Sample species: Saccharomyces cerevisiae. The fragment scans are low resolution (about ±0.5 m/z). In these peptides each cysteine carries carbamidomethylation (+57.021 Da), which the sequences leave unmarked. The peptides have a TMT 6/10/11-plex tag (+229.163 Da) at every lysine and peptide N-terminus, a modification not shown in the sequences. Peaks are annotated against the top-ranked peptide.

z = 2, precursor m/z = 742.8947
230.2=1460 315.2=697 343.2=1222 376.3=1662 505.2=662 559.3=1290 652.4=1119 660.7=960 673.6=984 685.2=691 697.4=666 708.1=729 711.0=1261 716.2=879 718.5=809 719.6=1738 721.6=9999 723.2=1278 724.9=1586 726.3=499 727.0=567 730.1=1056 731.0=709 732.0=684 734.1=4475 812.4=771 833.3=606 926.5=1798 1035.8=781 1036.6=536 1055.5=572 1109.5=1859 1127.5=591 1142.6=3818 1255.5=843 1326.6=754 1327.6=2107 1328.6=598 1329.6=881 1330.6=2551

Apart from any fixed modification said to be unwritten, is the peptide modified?
No modification to report.

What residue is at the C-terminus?
K (lysine).

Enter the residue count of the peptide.
8 residues in total.

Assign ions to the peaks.
376.3 [y1] | 505.2 [y2] | 652.4 [y3] | 812.4 [y4] | 926.5 [y5] | 1055.5 [y6] | 1142.6 [y7] | 343.2 [b1] | 559.3 [b3] | 673.6 [b4] | 833.3 [b5] | 1109.5 [b7] | 315.2 [a1] | 734.1 [precursor-H2O++]

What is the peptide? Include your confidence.
1. ISENCFEK, probability 99%